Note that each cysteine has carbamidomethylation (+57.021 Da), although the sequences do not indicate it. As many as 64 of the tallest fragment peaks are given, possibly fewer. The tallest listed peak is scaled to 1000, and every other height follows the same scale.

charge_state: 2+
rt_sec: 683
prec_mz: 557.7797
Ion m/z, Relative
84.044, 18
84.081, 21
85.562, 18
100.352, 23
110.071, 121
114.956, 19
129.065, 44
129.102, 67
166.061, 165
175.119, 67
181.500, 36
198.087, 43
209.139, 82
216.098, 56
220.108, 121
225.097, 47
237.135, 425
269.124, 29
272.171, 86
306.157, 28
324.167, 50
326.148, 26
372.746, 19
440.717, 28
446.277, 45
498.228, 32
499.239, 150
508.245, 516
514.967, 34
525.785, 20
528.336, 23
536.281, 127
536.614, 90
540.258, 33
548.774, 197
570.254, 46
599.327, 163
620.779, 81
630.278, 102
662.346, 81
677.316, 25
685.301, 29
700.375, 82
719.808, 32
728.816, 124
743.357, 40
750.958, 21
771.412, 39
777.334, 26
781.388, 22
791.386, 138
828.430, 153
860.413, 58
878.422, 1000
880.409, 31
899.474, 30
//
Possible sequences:
1. VHSESEAVTR: 0.99
Chemical formula: C45H75N15O18
Monoisotopic mass: 1113.5415 Da
Source protein: Anonymous antigen-1, putative (TGME49_312630, S8ERI9)
Residues: 1180-1189
Species: Toxoplasma gondii
Order not fixed by the main ion series: S5-E6, A7-T9
Assigned peaks: imm(E-H2O) 84.044, imm(H) 110.071, y1 175.119, a2 209.139, internal-HS 225.097, b2 237.135, b3-H2O 306.157, b3 324.167, y4 446.277, y9-H2O++ 499.239, y9++ 508.245, parent-H2O++ 548.774, y6 662.346, y7 791.386, y8-H2O 860.413, y8 878.422

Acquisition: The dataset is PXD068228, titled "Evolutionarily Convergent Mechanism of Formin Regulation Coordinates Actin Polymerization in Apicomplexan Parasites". Origin (species): Toxoplasma gondii ME49. Experimental condition: strain: ME49; extract: in-gel tryptic digest. The digest was prepared with trypsin. Instrument = Orbitrap Eclipse.